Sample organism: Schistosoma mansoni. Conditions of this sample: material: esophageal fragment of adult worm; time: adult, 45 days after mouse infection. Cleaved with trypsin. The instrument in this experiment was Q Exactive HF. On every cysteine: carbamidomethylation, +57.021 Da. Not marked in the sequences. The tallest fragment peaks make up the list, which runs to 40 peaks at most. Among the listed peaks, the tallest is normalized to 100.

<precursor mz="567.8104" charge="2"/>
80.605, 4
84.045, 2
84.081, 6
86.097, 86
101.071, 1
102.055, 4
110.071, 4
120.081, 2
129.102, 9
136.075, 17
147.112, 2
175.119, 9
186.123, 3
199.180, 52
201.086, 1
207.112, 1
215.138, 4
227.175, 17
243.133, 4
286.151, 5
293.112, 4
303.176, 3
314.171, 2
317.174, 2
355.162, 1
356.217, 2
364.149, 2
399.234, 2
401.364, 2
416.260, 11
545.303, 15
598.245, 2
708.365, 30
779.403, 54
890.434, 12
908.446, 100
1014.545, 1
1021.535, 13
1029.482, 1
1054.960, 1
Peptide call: LLEAYEIQR
Confidence: very high
Close rivals: nothing close
PTMs: none
Formula: C51H83N13O16
Theoretical neutral mass: 1133.6081 Da
Precursor mass error: -1.6 ppm
Backbone bonds with an ion: 8 of 8
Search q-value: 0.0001
Protein: Spectrin alpha chain (A0A5K4F8H0)
Taxon: Schistosoma mansoni
Order not shown by the fragments: none
Peaks accounted for: imm. E-H2O at 84.045 | imm. L/I at 86.097 | imm. Q at 101.071 | imm. E at 102.055 | imm. Y at 136.075 | y1 at 175.119 | a2 at 199.180 | internal EA at 201.086 | internal LE-CO at 215.138 | b2 at 227.175 | internal LE at 243.133 | y2-NH3 at 286.151 | internal YE at 293.112 | y2 at 303.176 | internal LEA at 314.171 | b3 at 356.217 | internal EAY at 364.149 | y3-NH3 at 399.234 | y3 at 416.260 | y4 at 545.303 | y5 at 708.365 | y6 at 779.403 | y7-H2O at 890.434 | y7 at 908.446 | y8 at 1021.535